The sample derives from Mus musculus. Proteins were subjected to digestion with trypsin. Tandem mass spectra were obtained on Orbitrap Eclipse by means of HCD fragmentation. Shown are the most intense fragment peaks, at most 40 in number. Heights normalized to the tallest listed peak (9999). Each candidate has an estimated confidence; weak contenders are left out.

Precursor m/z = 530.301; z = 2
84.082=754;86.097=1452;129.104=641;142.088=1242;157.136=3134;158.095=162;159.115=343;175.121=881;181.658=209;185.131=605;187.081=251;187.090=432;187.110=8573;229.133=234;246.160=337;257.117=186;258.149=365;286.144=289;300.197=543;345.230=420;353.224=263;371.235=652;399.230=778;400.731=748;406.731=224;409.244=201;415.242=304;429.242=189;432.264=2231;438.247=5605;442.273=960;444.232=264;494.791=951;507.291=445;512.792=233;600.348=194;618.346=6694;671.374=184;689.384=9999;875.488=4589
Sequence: ALK[Carboxymethyl]AWSVAR (favoured)
Measured neutral mass: 1058.587 Da
Fragment assignments:
86.097: Imm-L/I
157.136: a2
158.095: y1-17
159.115: int SV-28
175.121: y1
185.131: b2
187.110: int SV
229.133: y2-17
246.160: y2
258.149: int K[Carboxymethyl]A
300.197: int LK[Carboxymethyl]
345.230: y3
353.224: b3-18
371.235: b3
429.242: y7-18(2+)
432.264: y4
438.247: y7(2+)
442.273: b4
444.232: int K[Carboxymethyl]AW
494.791: y8(2+)
618.346: y5
671.374: y6-18
689.384: y6
875.488: y7